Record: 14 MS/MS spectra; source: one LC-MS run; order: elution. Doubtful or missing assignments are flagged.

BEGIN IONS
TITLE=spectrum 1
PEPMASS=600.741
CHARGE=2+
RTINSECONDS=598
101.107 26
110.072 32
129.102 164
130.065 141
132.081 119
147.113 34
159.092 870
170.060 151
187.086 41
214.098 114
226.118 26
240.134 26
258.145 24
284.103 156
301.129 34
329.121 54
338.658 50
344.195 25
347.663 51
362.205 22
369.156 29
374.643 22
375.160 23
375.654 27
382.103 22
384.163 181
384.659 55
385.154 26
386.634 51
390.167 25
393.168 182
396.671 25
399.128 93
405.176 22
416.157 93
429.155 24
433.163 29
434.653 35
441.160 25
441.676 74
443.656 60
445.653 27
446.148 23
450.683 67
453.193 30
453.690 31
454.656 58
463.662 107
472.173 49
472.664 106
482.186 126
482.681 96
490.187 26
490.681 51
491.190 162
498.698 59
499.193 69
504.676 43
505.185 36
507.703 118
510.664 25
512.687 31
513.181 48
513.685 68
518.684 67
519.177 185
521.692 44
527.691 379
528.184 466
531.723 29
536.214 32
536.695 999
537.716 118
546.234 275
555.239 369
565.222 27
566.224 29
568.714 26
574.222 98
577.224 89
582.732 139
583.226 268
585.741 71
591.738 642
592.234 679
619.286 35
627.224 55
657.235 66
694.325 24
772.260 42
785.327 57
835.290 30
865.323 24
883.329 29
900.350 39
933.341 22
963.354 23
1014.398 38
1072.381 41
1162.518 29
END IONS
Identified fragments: -
Assignment: no reliable match
Neutral mass: 1199.467 Da

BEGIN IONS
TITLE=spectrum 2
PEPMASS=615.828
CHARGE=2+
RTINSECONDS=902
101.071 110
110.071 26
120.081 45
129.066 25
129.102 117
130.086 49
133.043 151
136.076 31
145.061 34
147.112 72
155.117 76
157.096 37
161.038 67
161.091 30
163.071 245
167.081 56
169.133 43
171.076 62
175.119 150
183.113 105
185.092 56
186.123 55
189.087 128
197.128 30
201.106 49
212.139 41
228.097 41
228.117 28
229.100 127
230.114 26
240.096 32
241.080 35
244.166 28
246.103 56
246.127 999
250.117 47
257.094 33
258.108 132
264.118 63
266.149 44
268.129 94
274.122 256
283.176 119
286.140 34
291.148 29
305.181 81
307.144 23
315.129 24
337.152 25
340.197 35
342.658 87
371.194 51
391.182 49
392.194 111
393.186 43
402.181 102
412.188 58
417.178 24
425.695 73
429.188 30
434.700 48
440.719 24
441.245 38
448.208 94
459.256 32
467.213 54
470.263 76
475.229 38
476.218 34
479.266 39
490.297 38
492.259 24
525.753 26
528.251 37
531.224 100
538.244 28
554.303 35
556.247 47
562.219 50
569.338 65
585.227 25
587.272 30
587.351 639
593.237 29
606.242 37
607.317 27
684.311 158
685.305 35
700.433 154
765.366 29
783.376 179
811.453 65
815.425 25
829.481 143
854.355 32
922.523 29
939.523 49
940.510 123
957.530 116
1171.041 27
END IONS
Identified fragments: Imm-Q at 101.07 | y1-H2O at 129.10 | y1-NH3 at 130.09 | a1 at 133.04 | y1 at 147.11 | QE-CO internal at 230.11 | QE-H2O internal at 240.10 | a2 at 246.13 | QE internal at 258.11 | b2 at 274.12 | PK[Carbamidomethyl] internal at 283.18 | y3 at 305.18 | PK[Carbamidomethyl]G internal at 340.20 | LQE internal at 371.19 | b3 at 402.18 | PK[Carbamidomethyl]GT internal at 441.25 | y8-H2O++ at 470.26 | y8++ at 479.27 | y4 at 490.30 | b8++ at 492.26 | b4 at 531.22 | y5-H2O at 569.34 | y5 at 587.35 | precursor-NH3++ at 607.32 | y6 at 700.43 | y7 at 829.48 | y8-H2O at 939.52 | y8-NH3 at 940.51 | y8 at 957.53
Assignment: C[Carbamidomethyl]LQEIPK[Carbamidomethyl]GTK
Estimated confidence: 0.90
Modifications: carbamidomethylation on C1 and carbamidomethylation on K7; Neutral mass: 1229.641 Da; Order not fixed by the main ion series: C1-L2

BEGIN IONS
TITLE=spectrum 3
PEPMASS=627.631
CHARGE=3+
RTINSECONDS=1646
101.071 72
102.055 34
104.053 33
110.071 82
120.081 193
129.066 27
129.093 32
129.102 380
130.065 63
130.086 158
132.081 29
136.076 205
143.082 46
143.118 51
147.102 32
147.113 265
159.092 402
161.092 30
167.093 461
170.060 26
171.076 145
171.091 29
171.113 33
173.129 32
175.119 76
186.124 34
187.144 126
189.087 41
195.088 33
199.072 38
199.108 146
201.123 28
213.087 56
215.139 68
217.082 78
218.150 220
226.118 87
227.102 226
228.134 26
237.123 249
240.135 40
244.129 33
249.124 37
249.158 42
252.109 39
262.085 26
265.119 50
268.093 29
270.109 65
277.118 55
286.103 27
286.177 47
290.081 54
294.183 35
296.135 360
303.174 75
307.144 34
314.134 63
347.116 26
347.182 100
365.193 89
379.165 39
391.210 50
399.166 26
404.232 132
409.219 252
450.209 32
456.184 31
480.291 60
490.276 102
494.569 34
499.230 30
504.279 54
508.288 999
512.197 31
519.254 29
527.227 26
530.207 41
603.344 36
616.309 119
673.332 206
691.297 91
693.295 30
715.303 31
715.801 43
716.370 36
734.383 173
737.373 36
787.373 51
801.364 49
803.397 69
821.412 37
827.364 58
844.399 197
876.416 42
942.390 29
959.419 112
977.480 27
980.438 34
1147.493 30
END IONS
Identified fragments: Imm-E at 102.06 | Imm-H at 110.07 | y1-H2O at 129.10 | y1-NH3 at 130.09 | y1 at 147.11 | Imm-W at 159.09 | ST-CO internal at 161.09 | a1 at 167.09 | ST-H2O internal at 171.08 | TI-CO internal at 187.14 | ST internal at 189.09 | ES-H2O internal at 199.07 | PE-CO internal at 199.11 | y2-NH3 at 201.12 | PD internal at 213.09 | TI internal at 215.14 | ES internal at 217.08 | y2 at 218.15 | PE internal at 227.10 | GPD internal at 270.11 | b2 at 296.14 | b5++ at 303.17 | PES internal at 314.13 | b3-H2O at 391.21 | PDW internal at 399.17 | y3 at 404.23 | b3 at 409.22 | a4 at 480.29 | b4-H2O at 490.28 | b4 at 508.29 | y4 at 519.25 | PESTD internal at 530.21 | y5 at 616.31 | y6 at 673.33 | b6-H2O at 716.37 | b6 at 734.38 | y7 at 787.37 | b7-H2O at 803.40 | b7 at 821.41 | y8-NH3 at 827.36 | y8 at 844.40 | y9-NH3 at 942.39 | y9 at 959.42 | y11 at 1147.49
Assignment: H[Carbamidomethyl]TIVPESTDGNGPDWAK
Estimated confidence: 0.55
Other possibilities: [Carbamidomethyl]-HTIVPESTDGNGPDWAK (prob. 0.30)
The site of the modification is ambiguous.
Neutral mass: 1879.871 Da

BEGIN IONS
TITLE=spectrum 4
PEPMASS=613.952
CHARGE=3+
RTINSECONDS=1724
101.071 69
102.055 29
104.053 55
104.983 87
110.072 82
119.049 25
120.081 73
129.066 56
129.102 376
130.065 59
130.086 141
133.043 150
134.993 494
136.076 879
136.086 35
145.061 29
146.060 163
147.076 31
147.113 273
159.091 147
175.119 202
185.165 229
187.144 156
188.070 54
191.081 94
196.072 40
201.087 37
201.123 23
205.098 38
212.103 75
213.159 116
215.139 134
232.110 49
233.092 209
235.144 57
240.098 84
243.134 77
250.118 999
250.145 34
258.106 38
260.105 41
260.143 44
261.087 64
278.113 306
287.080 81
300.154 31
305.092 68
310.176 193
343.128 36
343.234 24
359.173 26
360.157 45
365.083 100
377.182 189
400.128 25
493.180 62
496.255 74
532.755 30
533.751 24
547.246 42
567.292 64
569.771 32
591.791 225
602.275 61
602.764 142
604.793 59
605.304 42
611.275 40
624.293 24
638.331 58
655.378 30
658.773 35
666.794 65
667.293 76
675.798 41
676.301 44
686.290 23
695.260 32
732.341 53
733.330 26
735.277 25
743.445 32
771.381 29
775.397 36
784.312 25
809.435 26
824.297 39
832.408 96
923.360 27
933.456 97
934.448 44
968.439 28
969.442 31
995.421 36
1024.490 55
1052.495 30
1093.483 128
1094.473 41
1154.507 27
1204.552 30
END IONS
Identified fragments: Imm-Q at 101.07 | Imm-E at 102.06 | Imm-H at 110.07 | y1-H2O at 129.10 | y1-NH3 at 130.09 | Imm-C(cam) at 133.04 | Imm-Y at 136.08 | y2-NH3++ at 147.08 | y1 at 147.11 | Imm-W at 159.09 | VI-CO internal at 185.17 | VI internal at 213.16 | IE-CO internal at 215.14 | EQ-H2O internal at 240.10 | IE internal at 243.13 | a2 at 250.12 | EQ internal at 258.11 | b2-H2O at 260.11 | b2-NH3 at 261.09 | b2 at 278.11 | y2 at 310.18 | b3-H2O at 359.17 | b3-NH3 at 360.16 | b3 at 377.18 | y3 at 496.26 | y9++ at 547.25 | y4 at 567.29 | b5-NH3 at 602.28 | y10-NH3++ at 602.76 | y10++ at 611.28 | y5 at 638.33 | y11-H2O++ at 666.79 | y11-H2O++ isotope at 667.29 | y11++ at 675.80 | y11++ isotope at 676.30 | y12++ at 732.34 | y7 at 832.41 | y8 at 933.46 | y9 at 1093.48
Assignment: NYVIEQC[Carbamidomethyl]TGHAAWYK
Estimated confidence: 0.99
Modifications: carbamidomethylation on C7; Taxon: Salmo salar; Neutral mass: 1838.834 Da; Cleavage: one end was not made by the enzyme; Order not fixed by the main ion series: N1-Y2, G9-H10

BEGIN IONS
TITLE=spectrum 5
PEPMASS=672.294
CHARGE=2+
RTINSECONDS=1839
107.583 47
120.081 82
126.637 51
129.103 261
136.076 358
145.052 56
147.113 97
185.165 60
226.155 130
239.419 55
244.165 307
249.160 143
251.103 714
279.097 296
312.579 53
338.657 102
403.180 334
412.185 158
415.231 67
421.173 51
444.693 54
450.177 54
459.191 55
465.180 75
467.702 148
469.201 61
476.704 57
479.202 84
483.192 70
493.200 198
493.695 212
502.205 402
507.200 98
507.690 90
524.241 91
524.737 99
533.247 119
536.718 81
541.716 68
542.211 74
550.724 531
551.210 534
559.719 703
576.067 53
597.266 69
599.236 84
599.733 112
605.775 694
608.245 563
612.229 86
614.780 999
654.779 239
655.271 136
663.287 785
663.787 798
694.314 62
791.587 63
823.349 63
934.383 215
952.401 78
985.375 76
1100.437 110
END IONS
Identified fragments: y1-H2O at 129.10 | Imm-Y at 136.08 | y1 at 147.11 | y2-H2O at 226.16 | y2 at 244.17 | a2 at 251.10 | b2 at 279.10 | y7-H2O++ at 403.18 | y7++ at 412.19 | y4 at 415.23 | y8-H2O++ at 467.70 | y8++ at 476.70 | y9-H2O++ at 524.24 | y9-NH3++ at 524.74 | y9++ at 533.25 | y10-H2O++ at 605.78 | y10++ at 614.78 | precursor-H2O++ at 663.29 | precursor-NH3++ at 663.79 | y7 at 823.35 | y8-H2O at 934.38 | y8 at 952.40
Assignment: DYIEELQGNPK with a calcium ion in place of two protons (+37.947 Da) (unlocalised)
Estimated confidence: 0.90
Neutral mass: 1342.573 Da

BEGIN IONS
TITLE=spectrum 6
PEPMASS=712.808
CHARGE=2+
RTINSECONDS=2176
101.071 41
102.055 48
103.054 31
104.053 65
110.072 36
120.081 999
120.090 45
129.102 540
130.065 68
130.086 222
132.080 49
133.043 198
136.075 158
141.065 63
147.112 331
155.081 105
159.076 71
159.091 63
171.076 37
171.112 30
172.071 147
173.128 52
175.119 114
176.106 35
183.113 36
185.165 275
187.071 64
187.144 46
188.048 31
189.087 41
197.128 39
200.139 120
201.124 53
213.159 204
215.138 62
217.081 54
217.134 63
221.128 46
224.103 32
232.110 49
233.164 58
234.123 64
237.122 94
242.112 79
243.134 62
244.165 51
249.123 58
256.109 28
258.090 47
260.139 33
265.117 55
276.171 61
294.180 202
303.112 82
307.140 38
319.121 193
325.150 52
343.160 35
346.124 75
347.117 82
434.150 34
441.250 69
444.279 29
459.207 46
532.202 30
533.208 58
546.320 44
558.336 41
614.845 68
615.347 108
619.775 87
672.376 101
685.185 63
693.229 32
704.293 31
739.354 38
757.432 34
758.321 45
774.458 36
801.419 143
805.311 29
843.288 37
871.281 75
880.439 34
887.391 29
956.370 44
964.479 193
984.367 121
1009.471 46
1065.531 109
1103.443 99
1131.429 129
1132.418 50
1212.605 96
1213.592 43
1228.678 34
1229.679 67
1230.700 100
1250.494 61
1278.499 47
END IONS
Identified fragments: Imm-E at 102.06 | Imm-F at 120.08 | y1-H2O at 129.10 | y1-NH3 at 130.09 | Imm-C(cam) at 133.04 | y1 at 147.11 | a2 at 159.08 | b2 at 187.07 | y2-H2O at 276.17 | y2 at 294.18 | y3 at 441.25 | y10++ at 619.78 | b6 at 685.19 | precursor-NH3++ at 704.29 | a8 at 843.29 | b8 at 871.28 | a9 at 956.37 | y8 at 964.48 | b9 at 984.37 | a10 at 1103.44 | b10 at 1131.43 | b11 at 1278.50
Assignment: GEC[Carbamidomethyl]NSDSVLFFK with a sodium ion in place of a proton (+21.982 Da); the site is not settled
Estimated confidence: 0.90
Taxon: Salmo salar; Neutral mass: 1423.601 Da

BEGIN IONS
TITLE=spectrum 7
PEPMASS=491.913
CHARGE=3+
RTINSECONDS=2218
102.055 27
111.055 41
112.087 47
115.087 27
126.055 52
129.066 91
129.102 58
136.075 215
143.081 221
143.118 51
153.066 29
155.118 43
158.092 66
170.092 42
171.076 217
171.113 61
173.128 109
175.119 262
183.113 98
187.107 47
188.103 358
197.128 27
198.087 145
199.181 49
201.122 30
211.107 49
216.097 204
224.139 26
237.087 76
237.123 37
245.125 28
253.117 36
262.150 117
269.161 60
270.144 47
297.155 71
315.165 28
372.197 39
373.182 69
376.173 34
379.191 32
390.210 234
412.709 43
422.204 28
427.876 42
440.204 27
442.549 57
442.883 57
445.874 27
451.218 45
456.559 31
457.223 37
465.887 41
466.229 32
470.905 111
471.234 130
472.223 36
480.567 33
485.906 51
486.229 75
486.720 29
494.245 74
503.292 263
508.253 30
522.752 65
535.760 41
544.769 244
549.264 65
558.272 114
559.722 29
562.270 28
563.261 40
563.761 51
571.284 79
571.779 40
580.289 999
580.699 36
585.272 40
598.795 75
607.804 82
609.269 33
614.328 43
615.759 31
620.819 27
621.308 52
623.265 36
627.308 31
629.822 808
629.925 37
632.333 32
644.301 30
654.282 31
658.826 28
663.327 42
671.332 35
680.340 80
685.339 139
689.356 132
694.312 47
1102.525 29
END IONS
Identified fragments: -
Assignment: not identified
Neutral mass: 1472.717 Da

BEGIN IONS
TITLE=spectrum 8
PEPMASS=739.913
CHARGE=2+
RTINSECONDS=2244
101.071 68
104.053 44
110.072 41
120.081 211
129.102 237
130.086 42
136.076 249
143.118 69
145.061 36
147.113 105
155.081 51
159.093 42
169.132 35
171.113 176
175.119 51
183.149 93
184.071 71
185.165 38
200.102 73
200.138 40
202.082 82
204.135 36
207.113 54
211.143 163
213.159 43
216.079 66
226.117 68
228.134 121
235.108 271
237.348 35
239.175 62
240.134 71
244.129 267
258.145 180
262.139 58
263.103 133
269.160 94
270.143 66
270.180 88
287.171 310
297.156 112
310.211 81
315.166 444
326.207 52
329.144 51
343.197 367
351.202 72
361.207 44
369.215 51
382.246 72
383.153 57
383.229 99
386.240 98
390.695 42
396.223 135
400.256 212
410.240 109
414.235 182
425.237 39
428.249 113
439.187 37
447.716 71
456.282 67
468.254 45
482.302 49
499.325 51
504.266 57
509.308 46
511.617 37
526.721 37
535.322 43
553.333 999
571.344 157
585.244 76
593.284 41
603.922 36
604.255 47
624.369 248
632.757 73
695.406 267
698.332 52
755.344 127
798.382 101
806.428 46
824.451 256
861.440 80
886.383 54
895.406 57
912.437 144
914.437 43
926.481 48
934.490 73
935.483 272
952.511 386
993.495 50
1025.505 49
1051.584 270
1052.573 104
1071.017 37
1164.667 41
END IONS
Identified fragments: -
Assignment: unknown
Neutral mass: 1477.811 Da

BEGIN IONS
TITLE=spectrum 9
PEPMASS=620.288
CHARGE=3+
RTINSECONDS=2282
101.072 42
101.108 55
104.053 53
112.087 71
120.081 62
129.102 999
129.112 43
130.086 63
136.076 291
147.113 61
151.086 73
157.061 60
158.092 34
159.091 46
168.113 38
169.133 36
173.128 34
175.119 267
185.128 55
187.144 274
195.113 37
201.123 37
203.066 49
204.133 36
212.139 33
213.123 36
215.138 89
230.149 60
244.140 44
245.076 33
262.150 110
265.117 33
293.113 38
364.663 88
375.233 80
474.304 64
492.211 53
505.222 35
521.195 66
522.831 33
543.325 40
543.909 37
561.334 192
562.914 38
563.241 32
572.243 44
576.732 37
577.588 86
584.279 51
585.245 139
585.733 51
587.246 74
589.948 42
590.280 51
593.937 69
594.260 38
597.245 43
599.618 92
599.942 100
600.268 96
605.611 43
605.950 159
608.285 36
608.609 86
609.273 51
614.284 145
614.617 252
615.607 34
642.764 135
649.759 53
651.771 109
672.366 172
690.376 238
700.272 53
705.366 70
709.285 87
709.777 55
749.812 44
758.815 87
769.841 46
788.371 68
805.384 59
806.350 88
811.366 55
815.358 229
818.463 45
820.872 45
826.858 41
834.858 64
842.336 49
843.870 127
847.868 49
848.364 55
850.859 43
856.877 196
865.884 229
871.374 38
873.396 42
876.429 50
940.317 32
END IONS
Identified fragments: a1 at 101.11 | Imm-R-NH3 at 112.09 | Imm-R at 129.11 | y1-NH3 at 158.09 | LS-CO internal at 173.13 | y1 at 175.12 | TL-CO internal at 187.14 | LS internal at 201.12 | b2-H2O at 212.14 | b2-NH3 at 213.12 | TL internal at 215.14 | b2 at 230.15 | y2-H2O at 244.14 | DE internal at 245.08 | y2 at 262.15 | y3 at 375.23 | y4 at 474.30 | b8++ at 492.21 | y5-H2O at 543.33 | y14+++ at 543.91 | y5 at 561.33 | b10-NH3++ at 576.73 | y15+++ at 577.59 | b10++ at 585.25 | precursor-H2O+++ at 614.28 | precursor-NH3+++ at 614.62 | y11-H2O++ at 642.76 | b11++ at 649.76 | y11++ at 651.77 | y6-H2O at 672.37 | y6 at 690.38 | y12-H2O++ at 700.27 | y12++ at 709.29 | y13-H2O++ at 749.81 | y13++ at 758.82 | y7-NH3 at 788.37 | b7-H2O at 805.38 | b7-NH3 at 806.35 | y14++ at 815.36 | y15-H2O++ at 856.88 | y15++ at 865.88 | y8 at 876.43
Assignment: KTLVDEVC[Carbamidomethyl]ADESVLSR with a calcium ion in place of two protons (+37.947 Da) (unlocalised)
Estimated confidence: 0.90
Neutral mass: 1857.842 Da

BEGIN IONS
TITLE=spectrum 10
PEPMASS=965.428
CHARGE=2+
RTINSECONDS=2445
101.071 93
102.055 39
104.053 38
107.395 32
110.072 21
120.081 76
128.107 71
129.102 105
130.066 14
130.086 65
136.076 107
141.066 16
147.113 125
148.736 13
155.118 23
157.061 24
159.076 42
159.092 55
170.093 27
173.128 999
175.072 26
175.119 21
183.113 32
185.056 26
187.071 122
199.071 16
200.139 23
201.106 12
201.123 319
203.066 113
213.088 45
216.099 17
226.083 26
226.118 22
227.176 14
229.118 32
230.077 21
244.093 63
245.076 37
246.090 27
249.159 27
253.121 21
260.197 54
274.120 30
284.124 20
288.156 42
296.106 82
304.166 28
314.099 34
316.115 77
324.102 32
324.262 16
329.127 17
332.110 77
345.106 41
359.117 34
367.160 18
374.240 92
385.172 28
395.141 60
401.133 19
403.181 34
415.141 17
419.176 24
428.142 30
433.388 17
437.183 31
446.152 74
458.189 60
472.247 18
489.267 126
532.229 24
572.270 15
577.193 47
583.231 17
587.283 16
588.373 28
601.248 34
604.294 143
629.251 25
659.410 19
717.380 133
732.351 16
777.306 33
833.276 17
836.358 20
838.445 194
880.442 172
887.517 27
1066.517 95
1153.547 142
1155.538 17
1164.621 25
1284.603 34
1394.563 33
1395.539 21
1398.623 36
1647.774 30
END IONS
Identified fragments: Imm-E at 102.06 | Imm-M at 104.05 | y1-H2O at 129.10 | y1-NH3 at 130.09 | Imm-Y at 136.08 | y1 at 147.11 | Imm-W at 159.09 | a2 at 173.13 | SD-CO internal at 175.07 | b2-H2O at 183.11 | SD-H2O internal at 185.06 | b2 at 201.12 | SD internal at 203.07 | EN-CO internal at 216.10 | EN-H2O internal at 226.08 | LD internal at 229.12 | DN internal at 230.08 | EN internal at 244.09 | DE internal at 245.08 | NM internal at 246.09 | y2 at 260.20 | SW internal at 274.12 | b3 at 288.16 | SDE-H2O internal at 314.10 | SDE internal at 332.11 | DDN internal at 345.11 | DEN internal at 359.12 | y3 at 374.24 | b4-H2O at 385.17 | b4 at 403.18 | SWY internal at 437.18 | SDEN internal at 446.15 | LDDN internal at 458.19 | y4-NH3 at 472.25 | y4 at 489.27 | b5 at 532.23 | y5 at 604.29 | b6-NH3 at 629.25 | y6 at 717.38 | b7 at 777.31 | y7 at 880.44 | y8 at 1066.52 | y9 at 1153.55 | y10 at 1284.60 | y11 at 1398.62
Assignment: TVSDENMSWYLDDNIK
Estimated confidence: 0.99
Modifications: none; Taxon: Salmo salar; Neutral mass: 1928.841 Da; Cleavage: one end was not made by the enzyme; Order not fixed by the main ion series: T1-V2

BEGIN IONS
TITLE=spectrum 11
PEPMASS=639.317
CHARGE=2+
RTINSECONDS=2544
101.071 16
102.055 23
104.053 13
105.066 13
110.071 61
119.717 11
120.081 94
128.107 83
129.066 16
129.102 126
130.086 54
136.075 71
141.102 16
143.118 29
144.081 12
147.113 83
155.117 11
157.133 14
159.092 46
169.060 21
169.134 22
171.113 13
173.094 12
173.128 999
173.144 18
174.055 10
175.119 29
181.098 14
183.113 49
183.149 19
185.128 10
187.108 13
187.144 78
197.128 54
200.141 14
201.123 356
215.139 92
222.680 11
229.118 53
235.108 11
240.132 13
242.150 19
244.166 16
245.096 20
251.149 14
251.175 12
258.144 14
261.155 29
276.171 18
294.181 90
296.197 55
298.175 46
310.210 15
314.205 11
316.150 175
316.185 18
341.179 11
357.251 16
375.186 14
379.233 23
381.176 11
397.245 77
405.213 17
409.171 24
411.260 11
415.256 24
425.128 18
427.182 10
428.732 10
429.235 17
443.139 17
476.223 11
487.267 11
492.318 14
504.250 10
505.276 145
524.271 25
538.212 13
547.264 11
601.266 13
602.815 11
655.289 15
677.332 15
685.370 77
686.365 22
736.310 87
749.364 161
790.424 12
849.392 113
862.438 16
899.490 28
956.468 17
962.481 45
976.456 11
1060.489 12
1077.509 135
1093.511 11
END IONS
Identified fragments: Imm-E at 102.06 | Imm-F at 120.08 | y1-H2O at 129.10 | y1-NH3 at 130.09 | y1 at 147.11 | a2 at 173.13 | b2-H2O at 183.11 | b2 at 201.12 | ID internal at 229.12 | y2-H2O at 276.17 | y2 at 294.18 | b3 at 316.15 | y3-H2O at 405.21 | LD[Dehydrated]DT internal at 427.18 | b4 at 429.24 | D[Dehydrated]DTE internal at 443.14 | y4 at 524.27 | y6 at 736.31 | y7 at 849.39 | y8 at 962.48 | y9-NH3 at 1060.49 | y9 at 1077.51
Assignment: SIDLLD[Dehydrated]DTEFK
Estimated confidence: 0.45
Other possibilities: SIDLLDD[Dehydrated]TEFK (prob. 0.45)
The site of the modification is ambiguous.
Taxon: Salmo salar; Neutral mass: 1276.619 Da

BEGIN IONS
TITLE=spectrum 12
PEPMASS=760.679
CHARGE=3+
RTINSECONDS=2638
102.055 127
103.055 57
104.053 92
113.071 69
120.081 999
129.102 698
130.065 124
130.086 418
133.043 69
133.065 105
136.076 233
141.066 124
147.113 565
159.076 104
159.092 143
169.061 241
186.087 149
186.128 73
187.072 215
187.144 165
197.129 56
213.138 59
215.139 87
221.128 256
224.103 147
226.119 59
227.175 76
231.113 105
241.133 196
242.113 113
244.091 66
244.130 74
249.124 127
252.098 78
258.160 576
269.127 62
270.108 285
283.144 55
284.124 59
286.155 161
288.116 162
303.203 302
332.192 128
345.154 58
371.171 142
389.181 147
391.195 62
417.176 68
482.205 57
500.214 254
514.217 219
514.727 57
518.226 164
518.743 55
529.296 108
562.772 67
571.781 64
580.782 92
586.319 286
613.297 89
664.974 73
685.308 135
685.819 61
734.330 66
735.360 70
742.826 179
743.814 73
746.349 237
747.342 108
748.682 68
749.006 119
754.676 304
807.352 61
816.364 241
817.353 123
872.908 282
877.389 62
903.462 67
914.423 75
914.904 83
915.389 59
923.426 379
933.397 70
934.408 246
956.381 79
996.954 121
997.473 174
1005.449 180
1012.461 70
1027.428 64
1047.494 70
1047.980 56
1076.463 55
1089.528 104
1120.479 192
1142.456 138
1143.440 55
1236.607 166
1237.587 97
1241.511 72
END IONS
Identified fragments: a1 at 102.06 | Imm-M at 104.05 | Imm-F at 120.08 | y1-H2O at 129.10 | y1-NH3 at 130.09 | Imm-C(cam) at 133.04 | y1 at 147.11 | a2 at 159.08 | b2-H2O at 169.06 | b2 at 187.07 | TL-CO internal at 187.14 | TL-H2O internal at 197.13 | TL internal at 215.14 | TF-CO internal at 221.13 | TF-H2O internal at 231.11 | DK internal at 244.13 | TF internal at 249.12 | b3-H2O at 270.11 | GPE internal at 284.12 | b3 at 288.12 | y3 at 303.20 | FDK internal at 391.20 | b4-H2O at 417.18 | b5-H2O at 518.23 | y5 at 529.30 | y6 at 586.32 | y18+++ at 664.97 | y13++ at 685.31 | y14++ at 742.83 | y7 at 746.35 | precursor-H2O+++ at 754.68 | y15-H2O++ at 807.35 | y15++ at 816.36 | y16++ at 872.91 | y8 at 877.39 | y17-H2O++ at 914.42 | y17-NH3++ at 914.90 | y17++ at 923.43 | y9 at 934.41 | y18++ at 996.95 | y10 at 1005.45 | y19++ at 1047.49 | y11 at 1142.46 | y12 at 1241.51
Assignment: EGTFTLFDKVDAGMC[Carbamidomethyl]GPEGVK, carrying a sodium ion in place of a proton (+21.982 Da) at an undetermined site
Estimated confidence: 0.90
Taxon: Salmo salar; Neutral mass: 2279.015 Da

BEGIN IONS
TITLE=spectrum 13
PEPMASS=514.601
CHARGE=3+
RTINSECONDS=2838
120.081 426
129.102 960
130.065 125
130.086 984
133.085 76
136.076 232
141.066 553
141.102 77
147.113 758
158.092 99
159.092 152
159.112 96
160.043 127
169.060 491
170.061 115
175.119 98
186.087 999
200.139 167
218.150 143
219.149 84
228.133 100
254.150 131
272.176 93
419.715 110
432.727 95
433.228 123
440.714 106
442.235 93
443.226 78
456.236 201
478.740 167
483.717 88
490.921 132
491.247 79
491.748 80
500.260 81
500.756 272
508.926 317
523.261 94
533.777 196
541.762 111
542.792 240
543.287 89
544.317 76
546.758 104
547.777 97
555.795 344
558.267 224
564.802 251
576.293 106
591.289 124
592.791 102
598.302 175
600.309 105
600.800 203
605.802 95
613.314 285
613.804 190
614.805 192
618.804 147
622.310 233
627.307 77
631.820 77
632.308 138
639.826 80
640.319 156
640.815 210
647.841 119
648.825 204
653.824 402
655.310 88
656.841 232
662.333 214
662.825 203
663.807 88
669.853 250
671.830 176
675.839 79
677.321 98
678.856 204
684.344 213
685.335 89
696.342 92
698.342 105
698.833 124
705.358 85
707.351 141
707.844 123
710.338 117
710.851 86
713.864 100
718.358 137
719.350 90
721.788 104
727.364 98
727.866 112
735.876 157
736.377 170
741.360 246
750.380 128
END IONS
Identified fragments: -
Assignment: unidentified
Neutral mass: 1540.781 Da

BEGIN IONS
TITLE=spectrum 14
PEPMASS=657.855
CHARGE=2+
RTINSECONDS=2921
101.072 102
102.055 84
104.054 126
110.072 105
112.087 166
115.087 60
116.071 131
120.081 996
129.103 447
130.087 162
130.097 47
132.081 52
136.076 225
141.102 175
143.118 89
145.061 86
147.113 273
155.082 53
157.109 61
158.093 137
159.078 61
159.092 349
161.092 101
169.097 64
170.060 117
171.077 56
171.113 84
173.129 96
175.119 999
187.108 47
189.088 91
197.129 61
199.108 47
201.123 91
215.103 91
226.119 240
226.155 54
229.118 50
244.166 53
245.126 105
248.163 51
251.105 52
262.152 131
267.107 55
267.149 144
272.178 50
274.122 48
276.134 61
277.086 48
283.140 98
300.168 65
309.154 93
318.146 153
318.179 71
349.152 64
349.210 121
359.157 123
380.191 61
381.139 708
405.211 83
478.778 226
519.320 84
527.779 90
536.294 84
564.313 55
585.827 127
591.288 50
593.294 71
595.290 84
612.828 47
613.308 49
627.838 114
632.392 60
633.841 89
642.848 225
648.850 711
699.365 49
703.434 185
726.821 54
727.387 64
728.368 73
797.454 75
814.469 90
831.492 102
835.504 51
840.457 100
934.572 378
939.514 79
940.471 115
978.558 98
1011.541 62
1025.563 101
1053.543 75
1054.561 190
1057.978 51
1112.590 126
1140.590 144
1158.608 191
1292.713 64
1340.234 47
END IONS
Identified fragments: Imm-R-NH3 at 112.09 | Imm-Y at 136.08 | b2 at 145.06 | y1-H2O at 157.11 | y1-NH3 at 158.09 | y1 at 175.12 | b3-H2O at 226.12 | y2-NH3 at 245.13 | y2 at 262.15 | b4 at 381.14 | y9-NH3++ at 527.78 | y9++ at 536.29 | y10++ at 585.83 | b6 at 593.29 | precursor-H2O++ at 648.85 | y7 at 835.50 | y8 at 934.57 | b9 at 940.47 | y9-NH3 at 1054.56 | a11 at 1112.59 | b11 at 1140.59
Assignment: GSVDVLYLALSR with a sodium ion in place of a proton (+21.982 Da) (unlocalised)
Estimated confidence: 0.45
Other possibilities: GSVDVIYLALSR with a sodium ion in place of a proton (+21.982 Da) (unlocalised) (prob. 0.45)
The I/L forms fit the peaks equally well.
Neutral mass: 1313.695 Da

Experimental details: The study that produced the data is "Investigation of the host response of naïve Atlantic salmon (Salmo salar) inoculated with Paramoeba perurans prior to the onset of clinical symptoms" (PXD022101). Sample origin: Salmo salar. Recorded for this sample: material: blood serum. The digest was prepared with trypsin. Run on Q Exactive, fragmented with HCD.